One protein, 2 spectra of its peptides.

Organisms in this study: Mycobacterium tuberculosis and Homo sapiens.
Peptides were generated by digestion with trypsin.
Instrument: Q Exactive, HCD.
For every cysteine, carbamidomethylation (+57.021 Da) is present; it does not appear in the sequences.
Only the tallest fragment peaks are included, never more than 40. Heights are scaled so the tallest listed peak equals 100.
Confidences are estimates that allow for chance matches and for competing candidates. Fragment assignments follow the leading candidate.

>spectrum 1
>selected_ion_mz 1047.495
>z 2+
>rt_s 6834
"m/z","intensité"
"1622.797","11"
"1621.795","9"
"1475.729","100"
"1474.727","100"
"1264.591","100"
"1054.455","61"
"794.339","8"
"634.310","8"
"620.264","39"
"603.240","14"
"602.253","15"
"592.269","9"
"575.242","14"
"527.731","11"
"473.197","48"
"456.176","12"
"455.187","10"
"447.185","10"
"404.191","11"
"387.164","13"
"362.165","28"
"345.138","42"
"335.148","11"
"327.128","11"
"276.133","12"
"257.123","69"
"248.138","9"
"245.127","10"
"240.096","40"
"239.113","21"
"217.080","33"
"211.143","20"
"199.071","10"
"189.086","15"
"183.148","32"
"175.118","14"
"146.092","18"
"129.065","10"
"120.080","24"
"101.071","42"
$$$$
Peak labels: [(175.118, "y1"), (335.148, "y2"), (634.310, "y4"), (794.339, "y5"), (1054.455, "y7"), (1264.591, "y9"), (1474.727, "y11"), (1621.795, "y12"), (217.080, "b2"), (345.138, "b3"), (473.197, "b4"), (620.264, "b5"), (199.071, "b2-H2O"), (327.128, "b3-H2O"), (455.187, "b4-H2O"), (602.253, "b5-H2O"), (603.240, "b5-NH3"), (189.086, "a2"), (592.269, "a5"), (183.148, "int(PI-CO)"), (211.143, "int(PI)"), (245.127, "int(FP)"), (248.138, "int(QF-CO)"), (257.123, "int(QQ)"), (276.133, "int(QF)"), (404.191, "int(QQF)"), (101.071, "immonium Q"), (120.080, "immonium F"), (1475.729, "y11 iso1"), (1622.797, "y12 iso1")]
What it could be: {"SEQQFPIPLPYCWLCR": "99%"}

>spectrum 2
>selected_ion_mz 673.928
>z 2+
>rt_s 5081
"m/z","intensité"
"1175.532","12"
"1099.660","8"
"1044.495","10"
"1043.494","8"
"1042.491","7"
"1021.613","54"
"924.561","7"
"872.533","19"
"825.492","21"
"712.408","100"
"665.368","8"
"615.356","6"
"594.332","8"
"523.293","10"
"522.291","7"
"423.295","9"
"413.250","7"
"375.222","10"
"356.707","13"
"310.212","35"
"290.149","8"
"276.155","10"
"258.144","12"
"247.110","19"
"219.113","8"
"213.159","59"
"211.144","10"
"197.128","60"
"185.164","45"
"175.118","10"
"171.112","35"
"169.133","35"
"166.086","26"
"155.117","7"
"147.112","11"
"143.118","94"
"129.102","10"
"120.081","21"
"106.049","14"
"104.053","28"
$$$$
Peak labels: [(175.118, "y1"), (615.356, "y6"), (712.408, "y7"), (356.707, "y7^2"), (825.492, "y8"), (413.250, "y8^2"), (924.561, "y9"), (1021.613, "y10"), (213.159, "b2"), (423.295, "b4"), (185.164, "a2"), (310.212, "int(VLP)")]
What it could be: {"LVLPVLPGALQAR": "99%"}

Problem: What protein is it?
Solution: Pulmonary surfactant-associated protein B (SFTPB, P07988, Homo sapiens).

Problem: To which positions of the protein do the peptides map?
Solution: LVLPVLPGALQAR (176-188), SEQQFPIPLPYCWLCR (197-212).

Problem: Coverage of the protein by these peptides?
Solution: Sequence coverage is 8% (29 of 381 residues).